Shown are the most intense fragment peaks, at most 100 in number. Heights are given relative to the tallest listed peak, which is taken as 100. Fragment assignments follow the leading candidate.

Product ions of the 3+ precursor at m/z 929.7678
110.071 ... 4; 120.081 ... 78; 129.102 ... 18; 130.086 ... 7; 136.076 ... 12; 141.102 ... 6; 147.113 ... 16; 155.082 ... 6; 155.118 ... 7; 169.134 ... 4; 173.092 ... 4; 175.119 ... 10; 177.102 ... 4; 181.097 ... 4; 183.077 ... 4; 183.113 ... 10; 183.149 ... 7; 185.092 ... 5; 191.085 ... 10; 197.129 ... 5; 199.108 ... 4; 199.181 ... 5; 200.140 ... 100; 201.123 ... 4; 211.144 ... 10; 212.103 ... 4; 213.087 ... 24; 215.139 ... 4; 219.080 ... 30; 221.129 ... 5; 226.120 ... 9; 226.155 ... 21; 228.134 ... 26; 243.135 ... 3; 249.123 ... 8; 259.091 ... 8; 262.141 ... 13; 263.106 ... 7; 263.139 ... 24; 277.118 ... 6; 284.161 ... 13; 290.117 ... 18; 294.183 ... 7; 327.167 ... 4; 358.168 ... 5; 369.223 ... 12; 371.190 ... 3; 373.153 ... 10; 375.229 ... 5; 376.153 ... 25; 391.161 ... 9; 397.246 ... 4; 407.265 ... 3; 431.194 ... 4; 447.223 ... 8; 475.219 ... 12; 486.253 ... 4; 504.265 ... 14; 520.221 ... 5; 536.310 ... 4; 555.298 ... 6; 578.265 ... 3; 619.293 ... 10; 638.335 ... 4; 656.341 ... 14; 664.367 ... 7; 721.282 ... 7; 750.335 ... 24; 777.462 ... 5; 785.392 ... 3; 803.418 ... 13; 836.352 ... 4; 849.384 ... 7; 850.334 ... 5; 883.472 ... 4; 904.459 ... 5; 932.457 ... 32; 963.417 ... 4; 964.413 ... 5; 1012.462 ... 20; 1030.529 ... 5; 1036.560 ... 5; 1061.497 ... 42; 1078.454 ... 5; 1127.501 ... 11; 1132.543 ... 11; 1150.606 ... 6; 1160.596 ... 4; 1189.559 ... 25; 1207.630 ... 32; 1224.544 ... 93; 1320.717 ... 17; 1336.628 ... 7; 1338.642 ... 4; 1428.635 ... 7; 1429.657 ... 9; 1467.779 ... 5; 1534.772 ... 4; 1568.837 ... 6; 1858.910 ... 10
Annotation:
147.113: y_1
262.141: y_2
504.265: y_4
619.293: y_5
750.335: y_6
1012.462: y_8
1127.501: y_9
1224.544: y_10
1428.635: y_12
228.134: b_2
883.472: b_8
129.102: y_1-18
130.086: y_1-17
486.253: y_4-18
200.140: a_2
376.153: internal PDY
431.194: internal PTMT
475.219: internal PDYV
555.298: internal PKPTM
578.265: internal PTMTF
656.341: internal PKPTMT
721.282: internal PDYVMD
120.081: immonium F
136.076: immonium Y
Peptide candidates: {"NIPKPTMTFEEAGFPDYVMDEIDK": 0.99}
Modifications: none
Elemental formula: C125H187N27O41S2
Theoretical neutral mass: 2786.2819 Da
Intensity explained: 44%
Backbone bonds with an ion: 11 of 23
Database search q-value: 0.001
Protein: RNA helicase (LOC118273073, A0A9R0D9X5)
Residues: 102-125
Organism: Spodoptera frugiperda
Order taken from the database: N1-I2, P3-T8, F9-A12, G13-F14, Y17-V18, E21-I22

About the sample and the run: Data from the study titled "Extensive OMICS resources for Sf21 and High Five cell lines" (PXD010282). Species in the dataset: Spodoptera frugiperda and Trichoplusia ni. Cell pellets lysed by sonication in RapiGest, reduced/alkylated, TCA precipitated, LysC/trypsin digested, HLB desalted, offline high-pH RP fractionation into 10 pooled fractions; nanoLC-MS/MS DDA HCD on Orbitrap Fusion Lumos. Experimental condition: strain: Sf21; material: cells; extract: tryptic peptides, high pH reversed-phase prefractionated; method: MaxQuant Andromeda peak list, HCD FTMS. Digestion enzyme: trypsin. Processing: isotope clusters collapsed and converted to charge 1; other peaks left as measured.